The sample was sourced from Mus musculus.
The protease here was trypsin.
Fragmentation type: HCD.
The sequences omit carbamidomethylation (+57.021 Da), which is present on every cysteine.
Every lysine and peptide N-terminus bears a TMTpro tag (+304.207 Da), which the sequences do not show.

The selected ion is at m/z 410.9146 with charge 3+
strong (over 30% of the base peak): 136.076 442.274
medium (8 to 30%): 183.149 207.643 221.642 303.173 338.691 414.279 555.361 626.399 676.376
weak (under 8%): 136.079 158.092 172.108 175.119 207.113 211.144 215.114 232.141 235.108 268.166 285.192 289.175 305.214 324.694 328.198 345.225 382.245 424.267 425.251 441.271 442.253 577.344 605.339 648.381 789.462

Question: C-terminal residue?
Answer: The residue is arginine (R).

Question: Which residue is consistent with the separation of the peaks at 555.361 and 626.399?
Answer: Delta = 71.038; match: alanine (A) (residue mass 71.037).

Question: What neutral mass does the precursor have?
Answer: Applying (m/z − 1.00728) × 3 yields 1229.722 Da.

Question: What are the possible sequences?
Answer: HYALPLGR (confidence 99%)

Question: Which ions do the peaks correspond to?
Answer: 136.076 -> immonium Y | 158.092 -> y1-17 | 175.119 -> y1 | 183.149 -> LP-28 internal | 207.113 -> YA-28 internal | 211.144 -> LP internal | 215.114 -> y2-17 | 221.642 -> b1^2+ | 232.141 -> y2 | 235.108 -> YA internal | 268.166 -> PLG internal | 303.173 -> b2^2+ | 305.214 -> whole tag | 328.198 -> y3-17 | 338.691 -> b3^2+ | 345.225 -> y3 | 414.279 -> a1 | 424.267 -> y4-18 | 425.251 -> y4-17 | 442.274 -> b1 | 555.361 -> y5 | 577.344 -> a2 | 605.339 -> b2 | 626.399 -> y6 | 648.381 -> a3 | 676.376 -> b3 | 789.462 -> b4

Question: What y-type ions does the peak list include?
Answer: y1, y2, y3, y5 and y6.

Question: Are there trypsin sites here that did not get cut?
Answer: No, none.